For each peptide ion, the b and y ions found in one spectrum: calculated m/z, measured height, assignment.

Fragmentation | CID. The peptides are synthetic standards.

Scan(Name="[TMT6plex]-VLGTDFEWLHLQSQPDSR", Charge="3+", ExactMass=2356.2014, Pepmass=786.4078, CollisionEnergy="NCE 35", ms2=[
    (262.151, 34.0, "y2"),
    (301.648, 3.0, "y5^2"),
    (329.239, 6.0, "b1"),
    (377.178, 3.0, "y3"),
    (442.323, 5.0, "b2"),
    (474.231, 17.0, "y4"),
    (499.344, 2.0, "b3"),
    (534.265, 24.0, "y9^2"),
    (590.807, 4.0, "y10^2"),
    (600.392, 3.0, "b4"),
    (602.289, 10.0, "y5"),
    (683.847, 8.0, "y11^2"),
    (689.321, 27.0, "y6"),
    (714.380, 66.0, "b10^2"),
    (715.419, 46.0, "b5"),
    (748.368, 5.0, "y12^2"),
    (770.922, 28.0, "b11^2"),
    (817.380, 40.0, "y7"),
    (821.902, 12.0, "y13^2"),
    (834.951, 38.0, "b12^2"),
    (862.487, 7.0, "b6"),
    (878.467, 16.0, "b13^2"),
    (879.416, 5.0, "y14^2"),
    (929.940, 2.0, "y15^2"),
    (930.464, 44.0, "y8"),
    (942.496, 37.0, "b14^2"),
    (958.450, 7.0, "y16^2"),
    (991.023, 4.0, "b15^2"),
    (991.530, 46.0, "b7"),
    (1014.992, 8.0, "y17^2"),
    (1048.536, 100.0, "b16^2"),
    (1067.523, 33.0, "y9"),
    (1092.052, 7.0, "b17^2"),
    (1177.609, 19.0, "b8"),
    (1180.607, 6.0, "y10"),
    (1290.693, 33.0, "b9"),
    (1366.686, 2.0, "y11"),
    (1427.752, 3.0, "b10"),
    (1540.836, 2.0, "b11")
])

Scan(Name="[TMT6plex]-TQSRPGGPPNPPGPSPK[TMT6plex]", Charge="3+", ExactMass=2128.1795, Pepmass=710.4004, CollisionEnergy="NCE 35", ms2=[
    (237.168, 2.0, "y2^2"),
    (329.210, 3.0, "y4^2"),
    (331.218, 5.0, "b1"),
    (351.708, 4.0, "b4^2"),
    (357.721, 1.0, "y5^2"),
    (376.276, 6.0, "y1"),
    (406.247, 10.0, "y6^2"),
    (454.774, 75.0, "y7^2"),
    (457.256, 7.0, "b7^2"),
    (459.276, 4.0, "b2"),
    (473.328, 44.0, "y2"),
    (505.783, 5.0, "b8^2"),
    (546.308, 4.0, "b3"),
    (554.309, 6.0, "b9^2"),
    (560.361, 5.0, "y3"),
    (608.848, 13.0, "y10^2"),
    (611.331, 100.0, "b10^2"),
    (637.359, 1.0, "y11^2"),
    (657.413, 20.0, "y4"),
    (659.857, 25.0, "b11^2"),
    (702.410, 7.0, "b4"),
    (714.435, 15.0, "y5"),
    (736.894, 11.0, "b13^2"),
    (785.420, 2.0, "b14^2"),
    (792.446, 5.0, "y14^2"),
    (811.488, 36.0, "y6"),
    (828.936, 19.0, "b15^2"),
    (835.962, 5.0, "y15^2"),
    (856.484, 1.0, "b6"),
    (877.463, 2.0, "b16^2"),
    (899.992, 14.0, "y16^2"),
    (908.540, 50.0, "y7"),
    (913.505, 6.0, "b7"),
    (1022.583, 2.0, "y8"),
    (1119.636, 2.0, "y9"),
    (1216.689, 2.0, "y10"),
    (1221.654, 35.0, "b10"),
    (1427.784, 2.0, "y13"),
    (1472.781, 1.0, "b13")
])

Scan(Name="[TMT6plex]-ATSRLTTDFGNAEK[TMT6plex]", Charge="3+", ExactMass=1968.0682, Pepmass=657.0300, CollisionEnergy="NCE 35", ms2=[
    (301.207, 6.0, "b1"),
    (323.198, 7.0, "b4^2"),
    (345.703, 1.0, "y4^2"),
    (376.276, 12.0, "y1"),
    (379.740, 1.0, "b5^2"),
    (402.255, 4.0, "b2"),
    (430.264, 5.0, "b6^2"),
    (447.748, 1.0, "y6^2"),
    (480.787, 3.0, "b7^2"),
    (489.287, 10.0, "b3"),
    (505.318, 13.0, "y2"),
    (538.301, 100.0, "b8^2"),
    (555.785, 2.0, "y8^2"),
    (576.355, 14.0, "y3"),
    (606.309, 15.0, "y9^2"),
    (611.835, 10.0, "b9^2"),
    (640.346, 7.0, "b10^2"),
    (645.388, 10.0, "b4"),
    (690.398, 6.0, "y4"),
    (697.367, 16.0, "b11^2"),
    (732.886, 8.0, "b12^2"),
    (740.901, 3.0, "y11^2"),
    (747.420, 24.0, "y5"),
    (758.472, 2.0, "b5"),
    (784.418, 7.0, "y12^2"),
    (797.407, 19.0, "b13^2"),
    (834.941, 18.0, "y13^2"),
    (859.520, 3.0, "b6"),
    (894.488, 56.0, "y6"),
    (1009.515, 3.0, "y7"),
    (1075.594, 7.0, "b8"),
    (1110.563, 3.0, "y8"),
    (1211.611, 2.0, "y9"),
    (1324.695, 2.0, "y10")
])

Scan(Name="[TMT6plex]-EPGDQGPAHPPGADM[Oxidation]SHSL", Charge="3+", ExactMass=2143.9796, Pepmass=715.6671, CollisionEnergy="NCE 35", ms2=[
    (219.134, 1.8, "y2"),
    (356.193, 5.5, "y3"),
    (359.213, 12.7, "b1"),
    (456.266, 7.3, "b2"),
    (465.703, 3.6, "y9^2"),
    (514.229, 40.0, "y10^2"),
    (559.775, 100.0, "b9^2"),
    (582.759, 3.6, "y11^2"),
    (590.260, 12.7, "y5"),
    (608.301, 14.6, "b10^2"),
    (618.277, 3.6, "y12^2"),
    (628.314, 85.4, "b4"),
    (656.828, 12.7, "b11^2"),
    (666.804, 12.7, "y13^2"),
    (685.339, 10.9, "b12^2"),
    (705.287, 9.1, "y6"),
    (756.373, 10.9, "b5"),
    (759.344, 12.7, "y15^2"),
    (778.371, 40.0, "b14^2"),
    (813.394, 10.9, "b6"),
    (816.857, 1.8, "y16^2"),
    (833.346, 3.6, "y8"),
    (851.888, 14.6, "b15^2"),
    (893.894, 18.2, "y18^2"),
    (895.404, 10.9, "b16^2"),
    (930.399, 14.6, "y9"),
    (963.934, 21.8, "b17^2"),
    (981.484, 34.5, "b8"),
    (1027.451, 83.6, "y10"),
    (1118.543, 32.7, "b9"),
    (1164.510, 3.6, "y11")
])

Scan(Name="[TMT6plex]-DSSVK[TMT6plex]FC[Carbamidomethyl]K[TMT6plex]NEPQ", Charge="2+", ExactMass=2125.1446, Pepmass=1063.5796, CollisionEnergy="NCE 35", ms2=[
    (345.197, 4.0, "b1"),
    (432.229, 1.0, "b2"),
    (519.261, 2.0, "b3"),
    (618.330, 3.0, "b4"),
    (754.918, 4.0, "y8^2"),
    (804.453, 3.0, "y9^2"),
    (820.476, 10.0, "b8^2"),
    (844.473, 5.0, "y5"),
    (847.969, 2.0, "y10^2"),
    (877.497, 29.0, "b9^2"),
    (891.485, 43.0, "y11^2"),
    (942.019, 100.0, "b10^2"),
    (975.588, 15.0, "b5"),
    (990.545, 20.0, "b11^2"),
    (1004.503, 8.0, "y6"),
    (1122.656, 6.0, "b6"),
    (1151.572, 10.0, "y7"),
    (1282.687, 2.0, "b7"),
    (1508.830, 5.0, "y8"),
    (1607.898, 2.0, "y9"),
    (1694.930, 1.0, "y10"),
    (1753.987, 1.0, "b9"),
    (1781.962, 4.0, "y11"),
    (1883.030, 2.0, "b10")
])

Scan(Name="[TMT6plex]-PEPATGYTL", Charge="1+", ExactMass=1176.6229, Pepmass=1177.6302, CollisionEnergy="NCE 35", ms2=[
    (453.234, 1.0, "y4"),
    (456.266, 70.0, "b2"),
    (553.318, 8.0, "b3"),
    (624.355, 31.0, "b4"),
    (625.319, 2.0, "y6"),
    (722.372, 25.0, "y7"),
    (725.403, 28.0, "b5"),
    (782.425, 34.0, "b6"),
    (945.488, 98.0, "b7"),
    (1046.536, 100.0, "b8")
])

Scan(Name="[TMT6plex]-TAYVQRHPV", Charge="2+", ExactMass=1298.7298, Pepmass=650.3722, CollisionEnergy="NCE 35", ms2=[
    (215.139, 17.0, "y2"),
    (331.218, 16.0, "b1"),
    (352.198, 16.0, "y3"),
    (402.255, 12.0, "b2"),
    (474.777, 58.0, "b6^2"),
    (485.267, 3.0, "y8^2"),
    (508.299, 11.0, "y4"),
    (543.306, 100.0, "b7^2"),
    (565.318, 26.0, "b3"),
    (591.833, 17.0, "b8^2"),
    (636.358, 12.0, "y5"),
    (664.387, 20.0, "b4"),
    (735.426, 14.0, "y6"),
    (792.445, 22.0, "b5"),
    (898.489, 21.0, "y7"),
    (948.546, 38.0, "b6"),
    (969.526, 22.0, "y8"),
    (1085.605, 28.0, "b7")
])

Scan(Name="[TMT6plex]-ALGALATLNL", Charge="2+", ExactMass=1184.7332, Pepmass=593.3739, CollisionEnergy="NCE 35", ms2=[
    (246.145, 46.1, "y2"),
    (301.207, 5.1, "b1"),
    (359.229, 12.8, "y3"),
    (414.291, 84.6, "b2"),
    (460.277, 25.6, "y4"),
    (471.313, 43.6, "b3"),
    (531.314, 15.4, "y5"),
    (542.350, 23.1, "b4"),
    (644.398, 7.7, "y6"),
    (655.434, 35.9, "b5"),
    (726.471, 79.5, "b6"),
    (772.456, 2.6, "y8"),
    (827.519, 56.4, "b7"),
    (940.603, 100.0, "b8"),
    (1054.646, 2.6, "b9")
])

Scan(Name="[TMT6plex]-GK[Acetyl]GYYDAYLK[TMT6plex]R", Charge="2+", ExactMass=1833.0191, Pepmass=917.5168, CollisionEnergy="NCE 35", ms2=[
    (287.192, 1.0, "b1"),
    (440.284, 4.0, "y5^2"),
    (457.297, 8.0, "b2"),
    (514.319, 5.0, "b3"),
    (532.377, 3.0, "y2"),
    (645.461, 3.0, "y3"),
    (660.861, 1.0, "y8^2"),
    (677.382, 9.0, "b4"),
    (689.372, 3.0, "y9^2"),
    (774.425, 4.0, "y10^2"),
    (808.524, 6.0, "y4"),
    (830.461, 18.0, "b10^2"),
    (840.445, 16.0, "b5"),
    (879.561, 97.0, "y5"),
    (955.472, 100.0, "b6"),
    (994.588, 6.0, "y6"),
    (1026.509, 3.0, "b7"),
    (1157.652, 8.0, "y7"),
    (1189.573, 6.0, "b8"),
    (1302.657, 5.0, "b9"),
    (1320.715, 6.0, "y8"),
    (1377.736, 9.0, "y9"),
    (1547.842, 2.0, "y10"),
    (1659.915, 12.0, "b10")
])

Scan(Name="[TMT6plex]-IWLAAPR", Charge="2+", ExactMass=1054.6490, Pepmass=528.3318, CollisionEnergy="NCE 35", ms2=[
    (175.119, 4.0, "y1"),
    (272.172, 5.0, "y2"),
    (343.254, 28.0, "b1"),
    (414.246, 9.0, "y4"),
    (529.334, 2.0, "b2"),
    (642.418, 18.0, "b3"),
    (713.455, 100.0, "b4"),
    (784.492, 52.0, "b5"),
    (881.545, 3.0, "b6")
])